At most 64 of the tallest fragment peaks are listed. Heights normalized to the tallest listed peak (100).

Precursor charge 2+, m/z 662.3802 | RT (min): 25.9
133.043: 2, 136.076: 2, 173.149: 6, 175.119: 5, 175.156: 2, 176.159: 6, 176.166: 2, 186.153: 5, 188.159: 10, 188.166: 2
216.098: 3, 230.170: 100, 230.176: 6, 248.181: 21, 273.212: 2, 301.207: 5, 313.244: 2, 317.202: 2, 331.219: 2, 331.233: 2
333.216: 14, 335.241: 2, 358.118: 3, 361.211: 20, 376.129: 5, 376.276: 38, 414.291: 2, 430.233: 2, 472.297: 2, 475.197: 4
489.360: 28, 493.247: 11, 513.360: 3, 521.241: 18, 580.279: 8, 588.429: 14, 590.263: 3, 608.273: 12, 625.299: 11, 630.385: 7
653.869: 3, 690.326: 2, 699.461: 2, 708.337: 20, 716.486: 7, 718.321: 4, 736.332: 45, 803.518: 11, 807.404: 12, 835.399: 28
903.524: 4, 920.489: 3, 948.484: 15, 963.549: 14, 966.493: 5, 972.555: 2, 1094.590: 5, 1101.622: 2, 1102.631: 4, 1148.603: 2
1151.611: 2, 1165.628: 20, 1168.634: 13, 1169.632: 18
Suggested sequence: (tmt)-MC(cam)SQVLK(tmt) (0.99)
Precursor mass error: +0.2 ppm
Share of listed intensity explained: 70%
Cleavages seen: 6 of 6
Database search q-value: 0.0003
From protein: NACHT and WD repeat domain containing 2 (Nwd2, A0A0G2JZT1)
Protein positions: 588-594
Organism: Rattus norvegicus
Observed mass: 1322.746 Da
Peak annotations: 133.043 -> immonium C(cam) | 216.098 -> internal SQ | 230.170 -> tag ion | 333.216 -> a1 | 358.118 -> internal C(cam)SQ-H2O | 361.211 -> b1 | 376.129 -> internal C(cam)SQ | 376.276 -> y1 | 475.197 -> internal C(cam)SQV | 489.360 -> y2 | 493.247 -> a2 | 521.241 -> b2 | 580.279 -> a3 | 588.429 -> y3 | 590.263 -> b3-H2O | 608.273 -> b3 | 653.869 -> p-NH3 2+ | 699.461 -> y4-NH3 | 708.337 -> a4 | 716.486 -> y4 | 718.321 -> b4-H2O | 736.332 -> b4 | 803.518 -> y5 | 807.404 -> a5 | 835.399 -> b5 | 920.489 -> a6 | 948.484 -> b6 | 963.549 -> y6

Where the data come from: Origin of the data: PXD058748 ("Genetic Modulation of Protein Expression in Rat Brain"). The biological source of the sample is Rattus norvegicus. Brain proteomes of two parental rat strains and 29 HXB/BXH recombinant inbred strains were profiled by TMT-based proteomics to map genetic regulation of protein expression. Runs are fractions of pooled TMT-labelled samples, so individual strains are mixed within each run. The protein sample was treated with trypsin for digestion. Spectra from Orbitrap Fusion, fragmentation method HCD.